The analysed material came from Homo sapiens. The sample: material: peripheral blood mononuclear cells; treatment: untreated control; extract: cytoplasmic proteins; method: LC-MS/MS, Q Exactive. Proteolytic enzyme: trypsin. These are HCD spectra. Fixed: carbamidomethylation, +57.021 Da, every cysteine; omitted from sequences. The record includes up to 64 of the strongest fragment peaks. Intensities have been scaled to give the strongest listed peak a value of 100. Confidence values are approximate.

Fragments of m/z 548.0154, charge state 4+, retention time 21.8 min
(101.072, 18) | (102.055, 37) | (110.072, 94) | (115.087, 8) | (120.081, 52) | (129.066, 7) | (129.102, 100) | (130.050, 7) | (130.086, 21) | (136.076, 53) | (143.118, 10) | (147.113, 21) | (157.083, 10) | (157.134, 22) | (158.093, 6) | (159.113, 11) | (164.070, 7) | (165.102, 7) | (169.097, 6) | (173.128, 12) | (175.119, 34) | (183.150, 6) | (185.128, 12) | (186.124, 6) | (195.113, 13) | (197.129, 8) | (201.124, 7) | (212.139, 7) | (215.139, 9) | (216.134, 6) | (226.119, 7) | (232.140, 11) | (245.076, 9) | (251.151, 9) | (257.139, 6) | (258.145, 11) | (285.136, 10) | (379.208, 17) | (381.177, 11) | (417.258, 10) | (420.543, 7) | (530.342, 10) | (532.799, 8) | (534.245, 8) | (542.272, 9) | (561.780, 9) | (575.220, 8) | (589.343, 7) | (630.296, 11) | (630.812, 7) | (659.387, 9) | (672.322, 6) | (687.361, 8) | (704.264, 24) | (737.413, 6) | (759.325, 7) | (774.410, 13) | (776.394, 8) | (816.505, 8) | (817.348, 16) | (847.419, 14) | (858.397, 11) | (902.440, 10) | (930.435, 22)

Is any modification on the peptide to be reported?
Nope.

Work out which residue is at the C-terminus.
It is lysine (K).

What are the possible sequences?
#1 ERCEELLHFQASQREEK (confidence 99%)

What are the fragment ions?
129.102 -> y1-H2O; 110.072 -> H immonium; 120.081 -> F immonium; 102.055 -> a1; 704.264 -> b5; 930.435 -> b7; 130.086 -> y1-NH3; 147.113 -> y1; 101.072 -> Q immonium; 817.348 -> b6; 847.419 -> y7; 258.145 -> y2-H2O; 902.440 -> a7; 561.780 -> y9²⁺; 776.394 -> y6; 575.220 -> b4; 534.245 -> b8²⁺; 420.543 -> y10³⁺; 672.322 -> y5-NH3

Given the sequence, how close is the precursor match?
The calculated m/z equals 548.0156; accordingly, the error equals -0.3 ppm.

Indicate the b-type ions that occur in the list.
b4, b5, b6, b7 and b8.

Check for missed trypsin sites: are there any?
missed=2; after R2 and R14.

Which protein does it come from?
NF-kappa-B essential modulator (IKBKG, Q9Y6K9), residues 74 to 90.